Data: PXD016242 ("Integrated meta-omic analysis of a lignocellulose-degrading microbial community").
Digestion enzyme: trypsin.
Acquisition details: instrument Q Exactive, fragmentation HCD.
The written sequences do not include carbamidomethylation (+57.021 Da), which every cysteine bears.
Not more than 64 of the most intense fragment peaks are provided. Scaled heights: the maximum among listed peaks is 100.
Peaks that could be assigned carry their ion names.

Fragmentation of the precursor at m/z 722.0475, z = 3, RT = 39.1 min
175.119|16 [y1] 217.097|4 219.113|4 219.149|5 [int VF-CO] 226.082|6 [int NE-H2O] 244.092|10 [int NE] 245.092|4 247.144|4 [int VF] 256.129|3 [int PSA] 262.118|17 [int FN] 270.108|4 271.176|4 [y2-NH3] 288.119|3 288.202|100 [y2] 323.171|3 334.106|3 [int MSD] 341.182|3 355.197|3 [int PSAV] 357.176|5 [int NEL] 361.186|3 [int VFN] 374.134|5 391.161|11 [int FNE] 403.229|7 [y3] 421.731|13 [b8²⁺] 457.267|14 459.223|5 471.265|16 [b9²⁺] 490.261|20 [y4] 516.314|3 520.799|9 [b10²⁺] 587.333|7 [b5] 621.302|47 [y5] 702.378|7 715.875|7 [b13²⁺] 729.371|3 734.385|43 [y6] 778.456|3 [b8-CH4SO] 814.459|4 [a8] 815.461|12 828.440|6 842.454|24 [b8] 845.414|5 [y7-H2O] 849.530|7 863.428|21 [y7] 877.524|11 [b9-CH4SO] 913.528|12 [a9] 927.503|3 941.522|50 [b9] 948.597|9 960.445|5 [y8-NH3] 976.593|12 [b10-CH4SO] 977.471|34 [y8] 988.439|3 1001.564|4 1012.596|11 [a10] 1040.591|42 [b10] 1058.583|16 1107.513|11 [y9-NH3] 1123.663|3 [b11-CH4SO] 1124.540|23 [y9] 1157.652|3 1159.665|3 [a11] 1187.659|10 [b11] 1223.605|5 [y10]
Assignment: LGM(+15.99)LRPSAVVFNELMSDIR (near certain, 99%)
Elemental formula: C94H158N26O28S2; Calculated monoisotopic mass: 2163.1180 Da; Intensity explained: 84%; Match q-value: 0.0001; Source protein: Methyl-accepting chemotaxis sensory transducer (Cthe_3156, A3DK72); Species: Acetivibrio thermocellus; Observed mass: 2163.121 Da; Residues the ladder does not order: L1-R5, P6-A8
Likely interfering peptide: EGTVGSVIADLVER (2+, m/z 722.89): 288.119 b3, 516.314 y4, 702.378 y6, 815.461 y7, 1001.564 y9, 1058.583 y10, 1157.652 y11